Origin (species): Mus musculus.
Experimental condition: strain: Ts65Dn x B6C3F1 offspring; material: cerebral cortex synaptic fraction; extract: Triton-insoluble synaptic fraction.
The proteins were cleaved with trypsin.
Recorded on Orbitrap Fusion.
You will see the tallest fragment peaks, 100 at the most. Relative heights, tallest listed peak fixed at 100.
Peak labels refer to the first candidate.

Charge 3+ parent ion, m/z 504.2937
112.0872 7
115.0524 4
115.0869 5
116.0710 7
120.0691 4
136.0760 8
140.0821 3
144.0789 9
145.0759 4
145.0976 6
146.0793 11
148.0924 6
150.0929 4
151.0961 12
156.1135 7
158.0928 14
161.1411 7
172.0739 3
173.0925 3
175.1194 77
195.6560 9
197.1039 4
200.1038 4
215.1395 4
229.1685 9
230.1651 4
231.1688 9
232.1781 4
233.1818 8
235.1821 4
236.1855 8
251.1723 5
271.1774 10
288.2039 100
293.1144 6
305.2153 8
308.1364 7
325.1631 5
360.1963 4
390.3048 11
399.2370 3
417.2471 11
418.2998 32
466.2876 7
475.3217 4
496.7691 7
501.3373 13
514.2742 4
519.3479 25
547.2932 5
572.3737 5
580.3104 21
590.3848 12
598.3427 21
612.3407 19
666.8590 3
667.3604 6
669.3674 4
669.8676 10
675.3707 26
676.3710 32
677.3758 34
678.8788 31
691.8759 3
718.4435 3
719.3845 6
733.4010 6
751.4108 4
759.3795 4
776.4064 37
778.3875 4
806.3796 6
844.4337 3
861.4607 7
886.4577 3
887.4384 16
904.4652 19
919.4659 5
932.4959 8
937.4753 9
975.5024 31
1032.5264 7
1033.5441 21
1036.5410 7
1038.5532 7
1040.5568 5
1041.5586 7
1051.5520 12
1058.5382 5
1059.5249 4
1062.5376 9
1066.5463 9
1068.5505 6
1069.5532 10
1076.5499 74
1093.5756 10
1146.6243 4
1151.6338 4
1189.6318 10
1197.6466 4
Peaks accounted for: 175.1194: y1 +R; 288.2039: y2 +L; 417.2471: y3 +E; 580.3104: y4 +Y; 496.7691: y8++; 1093.5756: y9 +T; 547.2932: y9++; 418.2998: b1 +(tmtpro)-I; 519.3479: b2 +T; 590.3848: b3 +A; 718.4435: b4 +Q; 466.2876: b6++ +GR; 612.3407: b8++ +YE; 158.0928: y1-NH3; 271.1774: y2-NH3; 399.2370: y3-H2O; 719.3845: y5-NH3; 360.1963: y5-NH3++; 776.4064: y6-NH3; 904.4652: y7-NH3; 975.5024: y8-NH3; 1076.5499: y9-NH3; 501.3373: b2-H2O; 572.3737: b3-H2O; 390.3048: a1; 145.0976: int(TA-CO); 173.0925: int(TA); 200.1038: int(AQ); 293.1144: int(YE); 112.0872: immonium R-NH3; 136.0760: immonium Y; 305.2153: intact tag
Match: (tmtpro)-ITAQGRYELR (prob. 0.99)
Modifications: a TMTpro tag on the N-terminus
Calculated monoisotopic mass: 1509.8588 Da
Mass error: +0.3 ppm
Matched intensity: 52%
Species: Mus musculus
Neutral mass: 1509.859 Da
Residues whose order the peaks leave open: G5-R6